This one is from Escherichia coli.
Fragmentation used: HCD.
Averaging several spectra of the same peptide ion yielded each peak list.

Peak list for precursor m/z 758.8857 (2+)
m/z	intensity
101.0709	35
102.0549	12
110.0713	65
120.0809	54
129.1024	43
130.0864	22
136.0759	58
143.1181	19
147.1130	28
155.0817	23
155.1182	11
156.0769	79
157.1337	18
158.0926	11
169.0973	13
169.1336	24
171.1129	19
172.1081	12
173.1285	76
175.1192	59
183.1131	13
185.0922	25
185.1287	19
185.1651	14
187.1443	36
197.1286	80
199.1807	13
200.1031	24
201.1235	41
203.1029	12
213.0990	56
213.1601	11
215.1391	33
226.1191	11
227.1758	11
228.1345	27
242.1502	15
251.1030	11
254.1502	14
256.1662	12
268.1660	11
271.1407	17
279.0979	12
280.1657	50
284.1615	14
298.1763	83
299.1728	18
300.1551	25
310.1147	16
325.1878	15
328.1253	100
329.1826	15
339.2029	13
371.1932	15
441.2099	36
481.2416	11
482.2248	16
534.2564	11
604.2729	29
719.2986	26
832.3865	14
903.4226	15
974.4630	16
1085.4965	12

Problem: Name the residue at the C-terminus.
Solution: H = histidine.

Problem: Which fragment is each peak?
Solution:
- y1 +H, 156.0769
- y2 +G, 213.0990
- y3 +N[Deamidated], 328.1253
- y4 +I, 441.2099
- y5 +Y, 604.2729
- y6 +D, 719.2986
- y7 +I, 832.3865
- y8 +A, 903.4226
- y9 +A, 974.4630
- b2 +IT, 215.1391
- y3-H2O, 310.1147
- y10-NH3, 1085.4965
- b2-H2O, 197.1286
- b3-H2O, 298.1763
- a2, 187.1443
- int(AI-CO), 157.1337
- int(QA-CO), 172.1081
- int(TV-CO), 173.1285
- int(TV-H2O), 183.1131
- int(TT-H2O), 185.0922
- int(AI), 185.1287
- int(QA), 200.1031
- int(TV), 201.1235
- int(TT), 203.1029
- int(VQ), 228.1345
- int(DY-CO), 251.1030
- int(AAI), 256.1662
- int(QAA), 271.1407
- int(DY), 279.0979
- int(VQA), 299.1728
- int(AID), 300.1551
- int(TVQ), 329.1826
- int(AAID), 371.1932
- Imm-Q, 101.0709
- Imm-H, 110.0713
- Imm-Y, 136.0759

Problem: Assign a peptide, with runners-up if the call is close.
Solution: ITTVQAAIDYIN[Deamidated]GH (firm, 99%)

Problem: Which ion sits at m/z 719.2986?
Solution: mz=719.2986; ion=y6; description=the last 6 residues (DYINGH), charge 1+

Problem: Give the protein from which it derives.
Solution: Acyl carrier protein (acpP, P0A6A8), residues 63 to 76.

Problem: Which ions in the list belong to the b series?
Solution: b2.